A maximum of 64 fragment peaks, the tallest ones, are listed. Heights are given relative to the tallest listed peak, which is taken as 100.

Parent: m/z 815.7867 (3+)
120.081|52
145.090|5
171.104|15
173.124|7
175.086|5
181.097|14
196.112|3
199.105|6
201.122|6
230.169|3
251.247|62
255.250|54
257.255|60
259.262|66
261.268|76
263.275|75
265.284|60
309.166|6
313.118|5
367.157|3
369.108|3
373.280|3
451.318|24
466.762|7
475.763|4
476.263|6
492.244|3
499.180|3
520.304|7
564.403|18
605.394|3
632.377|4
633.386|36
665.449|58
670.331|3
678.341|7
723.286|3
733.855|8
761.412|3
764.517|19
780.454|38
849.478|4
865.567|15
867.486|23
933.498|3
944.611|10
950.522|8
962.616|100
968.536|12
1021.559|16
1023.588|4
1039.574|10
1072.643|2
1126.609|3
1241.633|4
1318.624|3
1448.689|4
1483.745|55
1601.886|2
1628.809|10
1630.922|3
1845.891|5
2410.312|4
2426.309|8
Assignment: (tmtpro)-SQIFSTASDNQPTVTIK(tmtpro)
Match probability: 99%
PTMs: a TMTpro tag on the N-terminus and a TMTpro tag on K17
Calculated monoisotopic mass: 2444.3408 Da
Error: -1.0 ppm
Share of listed intensity explained: 45%
Precursor neutral mass: 2444.338 Da
Residues the ladder does not order: S1-Q2, N10-Q11
Annotated peaks:
120.081: immonium F
201.122: int(TV)
451.318: y1+
520.304: b2+
564.403: y2+
605.394: a3+
633.386: b3+
665.449: y3+
764.517: y4+
780.454: b4+
849.478: b5-H2O+
865.567: y5+
867.486: b5+
944.611: y6-H2O+
950.522: b6-H2O+
962.616: y6+
968.536: b6+
1021.559: b7-H2O+
1039.574: b7+
1126.609: b8+
1241.633: b9+
1483.745: b11+

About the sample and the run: Origin (species): Cricetulus griseus. The sample: run type: fraction series; strain: CHO-K1 GS; material: cells; extract: tryptic peptides, high pH reversed-phase fraction; fraction: fraction 3. The sample was digested using trypsin. Acquisition instrument: timsTOF Pro.